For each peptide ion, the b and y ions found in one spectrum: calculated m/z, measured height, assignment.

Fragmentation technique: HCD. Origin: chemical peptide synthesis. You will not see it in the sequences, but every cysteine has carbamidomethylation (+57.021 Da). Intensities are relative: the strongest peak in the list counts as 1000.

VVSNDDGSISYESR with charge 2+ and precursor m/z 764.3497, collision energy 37
1428.6238, int 30 <y13>
1329.5553, int 808 <y12>
1242.5233, int 180 <y11>
1128.4803, int 354 <y10>
1013.4534, int 550 <y9>
898.4265, int 1000 <y8>
841.4050, int 234 <y7>
754.3730, int 323 <y6>
641.2889, int 767 <y5>
554.2569, int 201 <y4>
515.2460, int 12 <b5>
391.1936, int 143 <y3>
286.1761, int 66 <b3>
262.1510, int 473 <y2>
199.1441, int 439 <b2>
175.1190, int 182 <y1>

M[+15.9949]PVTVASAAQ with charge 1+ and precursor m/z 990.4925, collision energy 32
844.4233, int 27 <b9>
843.4570, int 15 <y9>
773.3862, int 53 <b8>
702.3491, int 90 <b7>
647.3359, int 37 <y7>
615.3171, int 333 <b6>
546.2882, int 34 <y6>
544.2800, int 350 <b5>
447.2198, int 63 <y5>
445.2115, int 508 <b4>
376.1827, int 52 <y4>
344.1638, int 1000 <b3>
289.1506, int 42 <y3>
245.0954, int 561 <b2>
218.1135, int 142 <y2>
147.0764, int 144 <y1>

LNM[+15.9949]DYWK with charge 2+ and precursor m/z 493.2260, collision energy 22
872.3607, int 1000 <y6>
839.3392, int 70 <b6>
758.3178, int 957 <y5>
653.2599, int 68 <b5>
611.2824, int 248 <y4>
496.2554, int 180 <y3>
490.1966, int 110 <b4>
436.6840, int 399 <y6^2+>
379.6625, int 111 <y5^2+>
375.1697, int 85 <b3>
333.1921, int 228 <y2>
228.1343, int 412 <b2>
147.1128, int 224 <y1>

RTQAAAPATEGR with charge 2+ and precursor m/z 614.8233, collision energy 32
1072.5382, int 351 <y11>
1054.5276, int 87 <b11>
997.5061, int 700 <b10>
868.4636, int 83 <b9>
630.3206, int 110 <y6>
599.3260, int 397 <b6>
528.2889, int 78 <b5>
232.1404, int 1000 <y2>
175.1190, int 290 <y1>

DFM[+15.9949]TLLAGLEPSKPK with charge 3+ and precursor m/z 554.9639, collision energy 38
1039.6146, int 98 <y10>
926.5306, int 275 <y9>
855.4935, int 286 <y8>
798.4720, int 54 <y7>
737.3538, int 74 <b6>
685.3879, int 152 <y6>
624.2698, int 62 <b5>
556.3453, int 1000 <y5>
520.3110, int 40 <y10^2+>
511.1857, int 82 <b4>
459.2926, int 120 <y4>
428.2504, int 41 <y8^2+>
410.1380, int 119 <b3>
372.2605, int 134 <y3>
278.6763, int 206 <y5^2+>
263.1026, int 124 <b2>
244.1656, int 452 <y2>
147.1128, int 167 <y1>

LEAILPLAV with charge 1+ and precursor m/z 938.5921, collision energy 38
637.3920, int 11 <b6>
540.3392, int 3 <b5>
512.3442, int 32 <y5>
427.2551, int 109 <b4>
399.2602, int 322 <y4>
314.1711, int 1000 <b3>
302.2074, int 38 <y3>
243.1339, int 622 <b2>
189.1234, int 56 <y2>
118.0863, int 9 <y1>